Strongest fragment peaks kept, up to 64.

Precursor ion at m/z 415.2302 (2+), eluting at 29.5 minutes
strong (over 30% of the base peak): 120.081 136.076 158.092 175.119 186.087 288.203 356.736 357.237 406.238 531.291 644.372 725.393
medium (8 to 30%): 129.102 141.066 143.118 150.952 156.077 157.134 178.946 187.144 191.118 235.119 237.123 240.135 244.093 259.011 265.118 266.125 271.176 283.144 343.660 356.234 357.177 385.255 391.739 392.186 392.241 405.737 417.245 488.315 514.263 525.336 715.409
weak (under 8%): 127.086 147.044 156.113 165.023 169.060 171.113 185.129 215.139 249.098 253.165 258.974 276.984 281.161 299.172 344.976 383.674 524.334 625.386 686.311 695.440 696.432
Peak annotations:
  175.119 y1 +R
  288.203 y2 +L
  417.245 y3 +E
  531.291 y4 +N
  644.372 y5 +I
  715.409 y6 +A
  186.087 b2 +NA
  299.172 b3 +I
  514.263 y4-NH3
  169.060 b2-NH3
  281.161 b3-H2O
  158.092 a2
  271.176 a3
  357.177 int INE
Peptide call: NAINELR, probability 50%; else NAINEIR, probability 50%

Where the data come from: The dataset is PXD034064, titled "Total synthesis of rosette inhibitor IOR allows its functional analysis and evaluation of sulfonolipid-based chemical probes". Proteolysis: trypsin.